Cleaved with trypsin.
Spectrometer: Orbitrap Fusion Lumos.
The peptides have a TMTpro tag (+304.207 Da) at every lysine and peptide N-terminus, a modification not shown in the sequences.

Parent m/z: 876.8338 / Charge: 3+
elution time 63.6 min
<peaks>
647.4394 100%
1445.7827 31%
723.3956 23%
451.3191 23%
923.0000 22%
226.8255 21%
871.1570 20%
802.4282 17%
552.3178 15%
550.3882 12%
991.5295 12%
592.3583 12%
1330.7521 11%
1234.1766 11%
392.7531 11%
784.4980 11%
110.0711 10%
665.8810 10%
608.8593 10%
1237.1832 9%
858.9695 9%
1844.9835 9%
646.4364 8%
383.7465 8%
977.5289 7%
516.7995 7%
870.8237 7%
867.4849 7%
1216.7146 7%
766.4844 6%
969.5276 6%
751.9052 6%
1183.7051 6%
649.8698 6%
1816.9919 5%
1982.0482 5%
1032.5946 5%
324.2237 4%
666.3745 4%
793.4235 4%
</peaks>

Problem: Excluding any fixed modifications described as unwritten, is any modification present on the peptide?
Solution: Yes, modified as follows: deamidation on N10.

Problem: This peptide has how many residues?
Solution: The peptide has 18 residues.

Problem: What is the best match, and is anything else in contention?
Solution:
  RNMINVALNN[Deamidated]GTLQHPVK | 99%

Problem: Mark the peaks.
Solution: immonium H at 110.0711; y3++ at 324.2237; y4++ at 392.7531; y1+ at 451.3191; b6++ at 516.7995; y2+ at 550.3882; b7++ at 552.3178; y8++ at 592.3583; b8++ at 608.8593; y3+ at 647.4394; y9++ at 649.8698; b9++ at 665.8810; b10++ at 723.3956; b11++ at 751.9052; y4-H2O+ at 766.4844; y4+ at 784.4980; b12-H2O++ at 793.4235; b12++ at 802.4282; b13++ at 858.9695; prec-H2O+++ at 870.8237; prec-NH3+++ at 871.1570; b14++ at 923.0000; b15++ at 991.5295; b6+ at 1032.5946; y8+ at 1183.7051; b8+ at 1216.7146; b9+ at 1330.7521; b10+ at 1445.7827; a14+ at 1816.9919; b14+ at 1844.9835; b15+ at 1982.0482

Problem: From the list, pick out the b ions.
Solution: b6, b7, b8, b9, b10, b11, b12, b13, b14 and b15.